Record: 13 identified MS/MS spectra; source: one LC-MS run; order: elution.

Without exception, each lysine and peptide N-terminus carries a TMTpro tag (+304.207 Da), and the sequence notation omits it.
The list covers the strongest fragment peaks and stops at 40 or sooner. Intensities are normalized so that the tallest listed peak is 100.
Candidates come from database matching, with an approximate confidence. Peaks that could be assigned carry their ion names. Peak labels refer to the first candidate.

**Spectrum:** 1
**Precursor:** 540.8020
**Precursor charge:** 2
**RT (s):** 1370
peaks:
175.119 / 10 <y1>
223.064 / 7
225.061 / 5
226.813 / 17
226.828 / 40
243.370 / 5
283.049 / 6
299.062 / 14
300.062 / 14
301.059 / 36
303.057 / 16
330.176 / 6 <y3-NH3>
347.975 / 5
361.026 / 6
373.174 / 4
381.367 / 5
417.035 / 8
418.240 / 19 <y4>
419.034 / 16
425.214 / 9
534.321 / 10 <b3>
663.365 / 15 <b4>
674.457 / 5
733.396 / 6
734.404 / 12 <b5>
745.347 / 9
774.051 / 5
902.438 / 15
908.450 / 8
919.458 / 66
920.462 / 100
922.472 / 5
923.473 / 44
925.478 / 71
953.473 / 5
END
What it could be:
1. GTAEATAR (90%)
Theoretical neutral mass: 1079.5896 Da; Bond coverage: 4 of 7

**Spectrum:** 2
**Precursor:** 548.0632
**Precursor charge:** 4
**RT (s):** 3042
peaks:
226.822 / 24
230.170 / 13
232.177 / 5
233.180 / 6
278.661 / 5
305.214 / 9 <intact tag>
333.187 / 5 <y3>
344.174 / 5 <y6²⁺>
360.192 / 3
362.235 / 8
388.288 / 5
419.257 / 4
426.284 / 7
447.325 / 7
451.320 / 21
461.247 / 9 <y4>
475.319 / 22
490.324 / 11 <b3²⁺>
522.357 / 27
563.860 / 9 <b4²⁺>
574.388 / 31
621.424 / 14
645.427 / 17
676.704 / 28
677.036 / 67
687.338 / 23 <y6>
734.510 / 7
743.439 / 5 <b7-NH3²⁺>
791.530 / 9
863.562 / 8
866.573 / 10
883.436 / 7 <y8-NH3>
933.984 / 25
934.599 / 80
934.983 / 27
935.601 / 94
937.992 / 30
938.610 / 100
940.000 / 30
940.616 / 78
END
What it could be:
1. IKEFYGRPEQASR (90%)
Theoretical neutral mass: 2188.2250 Da; Bond coverage: 5 of 12

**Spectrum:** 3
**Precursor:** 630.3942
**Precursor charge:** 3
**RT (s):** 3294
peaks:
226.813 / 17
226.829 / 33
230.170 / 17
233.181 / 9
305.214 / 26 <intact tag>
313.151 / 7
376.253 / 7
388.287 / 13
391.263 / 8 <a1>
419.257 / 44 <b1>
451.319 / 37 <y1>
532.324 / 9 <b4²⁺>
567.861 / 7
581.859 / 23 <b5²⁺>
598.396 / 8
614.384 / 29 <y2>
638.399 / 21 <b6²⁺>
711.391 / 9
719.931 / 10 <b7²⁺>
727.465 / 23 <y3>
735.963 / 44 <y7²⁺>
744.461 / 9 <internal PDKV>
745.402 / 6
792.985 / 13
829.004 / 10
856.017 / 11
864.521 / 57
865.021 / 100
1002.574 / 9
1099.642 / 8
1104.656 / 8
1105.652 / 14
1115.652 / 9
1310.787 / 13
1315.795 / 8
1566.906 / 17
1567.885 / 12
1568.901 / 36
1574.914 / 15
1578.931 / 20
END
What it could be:
1. NPDKVIYK (99%)
Theoretical neutral mass: 1888.1604 Da; Bond coverage: 5 of 7

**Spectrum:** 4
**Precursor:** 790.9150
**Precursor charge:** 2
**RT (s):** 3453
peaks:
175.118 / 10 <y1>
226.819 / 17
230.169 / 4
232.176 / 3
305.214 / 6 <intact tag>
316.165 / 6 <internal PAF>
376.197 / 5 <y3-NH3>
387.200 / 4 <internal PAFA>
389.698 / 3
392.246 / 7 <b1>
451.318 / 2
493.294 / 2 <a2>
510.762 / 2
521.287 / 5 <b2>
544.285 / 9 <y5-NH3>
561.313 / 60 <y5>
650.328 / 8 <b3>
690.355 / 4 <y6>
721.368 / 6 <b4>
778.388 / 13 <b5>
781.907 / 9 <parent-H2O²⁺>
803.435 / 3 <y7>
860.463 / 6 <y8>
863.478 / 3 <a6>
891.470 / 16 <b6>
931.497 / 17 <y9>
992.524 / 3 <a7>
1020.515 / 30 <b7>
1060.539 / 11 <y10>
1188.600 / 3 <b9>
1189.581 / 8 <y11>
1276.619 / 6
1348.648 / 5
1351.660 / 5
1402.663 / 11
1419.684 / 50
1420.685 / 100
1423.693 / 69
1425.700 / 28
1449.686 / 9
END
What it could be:
1. SEEAGLEPAFAR (99%)
Theoretical neutral mass: 1579.8167 Da; Bond coverage: 9 of 11

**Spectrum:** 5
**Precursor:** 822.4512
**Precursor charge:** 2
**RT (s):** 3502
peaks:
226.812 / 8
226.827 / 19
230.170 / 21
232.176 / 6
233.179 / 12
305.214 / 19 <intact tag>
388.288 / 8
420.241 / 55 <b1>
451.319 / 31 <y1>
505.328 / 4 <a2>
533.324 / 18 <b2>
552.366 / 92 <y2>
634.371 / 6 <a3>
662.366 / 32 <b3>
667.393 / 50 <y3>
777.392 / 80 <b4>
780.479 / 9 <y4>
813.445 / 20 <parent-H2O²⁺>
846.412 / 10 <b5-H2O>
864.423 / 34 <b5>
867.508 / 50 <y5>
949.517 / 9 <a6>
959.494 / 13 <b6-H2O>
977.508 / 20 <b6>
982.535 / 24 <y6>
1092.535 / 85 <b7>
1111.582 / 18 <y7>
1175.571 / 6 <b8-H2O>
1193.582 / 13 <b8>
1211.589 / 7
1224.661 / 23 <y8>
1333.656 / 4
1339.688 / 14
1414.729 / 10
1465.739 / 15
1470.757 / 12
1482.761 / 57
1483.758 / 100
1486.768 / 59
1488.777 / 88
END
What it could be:
1. DLEDSIDTK (99%)
Theoretical neutral mass: 1642.8911 Da; Bond coverage: 8 of 8

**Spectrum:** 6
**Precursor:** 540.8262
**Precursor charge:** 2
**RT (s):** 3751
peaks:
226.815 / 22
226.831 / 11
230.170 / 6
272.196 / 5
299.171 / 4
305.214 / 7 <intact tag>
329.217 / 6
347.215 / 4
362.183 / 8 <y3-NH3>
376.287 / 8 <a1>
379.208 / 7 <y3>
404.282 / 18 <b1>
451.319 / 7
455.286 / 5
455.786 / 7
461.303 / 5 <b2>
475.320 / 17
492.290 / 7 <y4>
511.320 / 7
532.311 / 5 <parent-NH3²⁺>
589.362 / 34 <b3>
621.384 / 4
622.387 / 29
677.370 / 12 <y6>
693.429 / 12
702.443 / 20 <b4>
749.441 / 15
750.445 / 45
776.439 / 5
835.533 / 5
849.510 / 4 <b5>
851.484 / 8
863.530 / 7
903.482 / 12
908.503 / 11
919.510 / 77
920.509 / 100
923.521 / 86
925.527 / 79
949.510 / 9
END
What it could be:
1. VGQIFGR (98%)
Theoretical neutral mass: 1079.6412 Da; Bond coverage: 5 of 6

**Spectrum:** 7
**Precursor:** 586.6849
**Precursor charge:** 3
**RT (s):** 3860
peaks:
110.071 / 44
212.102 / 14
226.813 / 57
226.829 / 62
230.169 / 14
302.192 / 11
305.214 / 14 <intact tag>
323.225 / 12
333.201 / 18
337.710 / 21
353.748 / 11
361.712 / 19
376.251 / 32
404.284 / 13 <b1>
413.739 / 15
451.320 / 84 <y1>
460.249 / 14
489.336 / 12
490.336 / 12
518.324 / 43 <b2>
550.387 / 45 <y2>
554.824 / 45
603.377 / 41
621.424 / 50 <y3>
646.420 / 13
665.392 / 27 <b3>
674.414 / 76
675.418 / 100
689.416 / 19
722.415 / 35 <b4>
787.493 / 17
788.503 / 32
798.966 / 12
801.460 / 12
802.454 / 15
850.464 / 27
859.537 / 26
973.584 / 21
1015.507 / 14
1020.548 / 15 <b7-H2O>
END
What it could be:
1. VNFGQSTVAVK (99%)
Theoretical neutral mass: 1757.0333 Da; Bond coverage: 7 of 10

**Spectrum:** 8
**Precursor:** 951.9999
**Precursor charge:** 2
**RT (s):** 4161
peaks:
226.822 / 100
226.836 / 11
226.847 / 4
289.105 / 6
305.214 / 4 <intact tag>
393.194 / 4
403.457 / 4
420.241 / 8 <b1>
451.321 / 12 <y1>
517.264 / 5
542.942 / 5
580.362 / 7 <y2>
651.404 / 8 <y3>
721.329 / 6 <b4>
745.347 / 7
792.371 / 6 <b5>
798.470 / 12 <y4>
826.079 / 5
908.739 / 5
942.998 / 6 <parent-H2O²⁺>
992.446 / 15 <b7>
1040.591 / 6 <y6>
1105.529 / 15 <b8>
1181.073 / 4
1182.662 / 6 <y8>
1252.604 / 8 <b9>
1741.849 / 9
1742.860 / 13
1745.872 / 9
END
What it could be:
1. DGEDAAEIFAEK (99%)
Theoretical neutral mass: 1901.9868 Da; Bond coverage: 9 of 11

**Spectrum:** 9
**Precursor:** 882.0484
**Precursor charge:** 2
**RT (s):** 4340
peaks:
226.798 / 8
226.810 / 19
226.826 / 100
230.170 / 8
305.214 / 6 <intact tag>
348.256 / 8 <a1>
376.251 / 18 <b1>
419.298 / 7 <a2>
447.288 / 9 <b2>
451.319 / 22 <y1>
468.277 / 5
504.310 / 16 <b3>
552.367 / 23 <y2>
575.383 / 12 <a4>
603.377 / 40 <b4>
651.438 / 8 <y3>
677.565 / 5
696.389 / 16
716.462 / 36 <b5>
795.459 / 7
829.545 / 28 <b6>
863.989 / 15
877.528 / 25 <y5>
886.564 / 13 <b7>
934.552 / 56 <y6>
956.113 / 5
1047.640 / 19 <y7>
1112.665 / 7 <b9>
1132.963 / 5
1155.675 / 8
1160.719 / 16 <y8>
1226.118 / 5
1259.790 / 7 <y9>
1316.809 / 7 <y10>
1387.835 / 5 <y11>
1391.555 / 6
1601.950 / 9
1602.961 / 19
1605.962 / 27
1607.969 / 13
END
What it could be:
1. AAGVLLGPEVTK (99%)
Theoretical neutral mass: 1762.0850 Da; Bond coverage: 10 of 11

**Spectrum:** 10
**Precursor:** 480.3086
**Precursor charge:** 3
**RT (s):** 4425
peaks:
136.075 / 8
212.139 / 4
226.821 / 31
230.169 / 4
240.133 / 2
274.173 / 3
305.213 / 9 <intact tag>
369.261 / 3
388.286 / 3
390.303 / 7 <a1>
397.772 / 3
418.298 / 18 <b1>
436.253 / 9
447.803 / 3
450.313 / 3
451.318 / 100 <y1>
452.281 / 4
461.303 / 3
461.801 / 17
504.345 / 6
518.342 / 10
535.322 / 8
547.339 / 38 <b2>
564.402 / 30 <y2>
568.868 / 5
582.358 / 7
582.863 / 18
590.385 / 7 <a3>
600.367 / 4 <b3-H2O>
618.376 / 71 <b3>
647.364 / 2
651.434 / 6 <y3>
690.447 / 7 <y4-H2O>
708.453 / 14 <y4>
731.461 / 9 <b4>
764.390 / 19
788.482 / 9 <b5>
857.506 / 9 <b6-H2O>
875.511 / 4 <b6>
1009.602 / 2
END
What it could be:
1. IEALGSLK (99%)
Theoretical neutral mass: 1437.9052 Da; Bond coverage: 7 of 7

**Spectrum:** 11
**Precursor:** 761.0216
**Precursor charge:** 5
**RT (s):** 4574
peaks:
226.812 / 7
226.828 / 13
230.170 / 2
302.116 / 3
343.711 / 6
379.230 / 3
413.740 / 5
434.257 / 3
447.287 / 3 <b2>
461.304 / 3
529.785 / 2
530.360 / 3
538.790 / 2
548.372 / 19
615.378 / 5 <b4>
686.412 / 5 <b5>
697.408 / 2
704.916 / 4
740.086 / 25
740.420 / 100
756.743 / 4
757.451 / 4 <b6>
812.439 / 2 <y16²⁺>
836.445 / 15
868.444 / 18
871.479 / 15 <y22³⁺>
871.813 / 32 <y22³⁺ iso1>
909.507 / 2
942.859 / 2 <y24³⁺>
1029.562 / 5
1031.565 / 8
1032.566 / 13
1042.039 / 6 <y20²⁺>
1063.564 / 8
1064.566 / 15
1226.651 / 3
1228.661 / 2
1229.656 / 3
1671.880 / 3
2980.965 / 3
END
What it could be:
1. AAPAAASMTIPKPAYQGPAGAAEERVPMIGIR (90%)
Theoretical neutral mass: 3800.0727 Da; Bond coverage: 8 of 31

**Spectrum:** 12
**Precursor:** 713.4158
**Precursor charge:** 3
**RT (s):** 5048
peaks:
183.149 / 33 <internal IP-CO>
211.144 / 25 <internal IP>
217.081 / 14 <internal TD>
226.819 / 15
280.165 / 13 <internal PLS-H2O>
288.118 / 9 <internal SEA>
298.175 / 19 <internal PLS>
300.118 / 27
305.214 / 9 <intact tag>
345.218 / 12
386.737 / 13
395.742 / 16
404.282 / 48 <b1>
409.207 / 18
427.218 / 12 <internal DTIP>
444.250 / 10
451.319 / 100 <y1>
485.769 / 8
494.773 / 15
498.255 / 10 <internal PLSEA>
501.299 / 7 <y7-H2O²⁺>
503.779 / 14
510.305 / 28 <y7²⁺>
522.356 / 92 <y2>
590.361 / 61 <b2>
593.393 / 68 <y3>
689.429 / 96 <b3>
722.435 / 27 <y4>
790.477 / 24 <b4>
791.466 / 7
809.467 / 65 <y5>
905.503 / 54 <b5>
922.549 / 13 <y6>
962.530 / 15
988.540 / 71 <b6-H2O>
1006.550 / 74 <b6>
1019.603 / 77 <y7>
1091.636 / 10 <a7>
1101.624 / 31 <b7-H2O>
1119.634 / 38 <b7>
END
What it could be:
1. VWVTDTIPLSEAAK (99%)
Theoretical neutral mass: 2137.2280 Da; Bond coverage: 13 of 13

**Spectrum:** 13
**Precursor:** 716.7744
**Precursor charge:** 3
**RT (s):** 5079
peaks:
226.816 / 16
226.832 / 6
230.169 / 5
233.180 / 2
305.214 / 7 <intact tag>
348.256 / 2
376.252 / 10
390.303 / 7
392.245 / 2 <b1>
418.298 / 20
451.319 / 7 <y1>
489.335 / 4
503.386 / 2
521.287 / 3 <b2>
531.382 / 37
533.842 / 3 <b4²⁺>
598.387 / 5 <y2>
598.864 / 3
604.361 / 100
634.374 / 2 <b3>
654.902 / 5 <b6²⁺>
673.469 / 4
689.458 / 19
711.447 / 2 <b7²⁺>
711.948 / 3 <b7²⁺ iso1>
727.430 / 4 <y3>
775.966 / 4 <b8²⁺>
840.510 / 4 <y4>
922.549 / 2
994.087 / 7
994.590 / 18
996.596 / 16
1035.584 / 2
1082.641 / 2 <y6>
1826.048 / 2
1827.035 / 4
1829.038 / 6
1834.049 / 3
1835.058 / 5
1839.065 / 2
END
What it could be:
1. SEIKELLEFK (90%)
Theoretical neutral mass: 2147.3023 Da; Bond coverage: 8 of 9

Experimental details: The biological material was derived from Bdellovibrio bacteriovorus HD100. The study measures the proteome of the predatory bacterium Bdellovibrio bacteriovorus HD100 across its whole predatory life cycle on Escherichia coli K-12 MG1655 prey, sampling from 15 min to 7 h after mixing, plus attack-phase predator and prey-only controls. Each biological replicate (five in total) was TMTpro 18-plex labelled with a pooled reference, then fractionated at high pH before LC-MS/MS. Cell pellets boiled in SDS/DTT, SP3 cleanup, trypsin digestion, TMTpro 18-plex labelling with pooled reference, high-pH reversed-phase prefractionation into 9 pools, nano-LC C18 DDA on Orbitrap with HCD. The proteins were cleaved with trypsin. Which instrument? Orbitrap Fusion Lumos.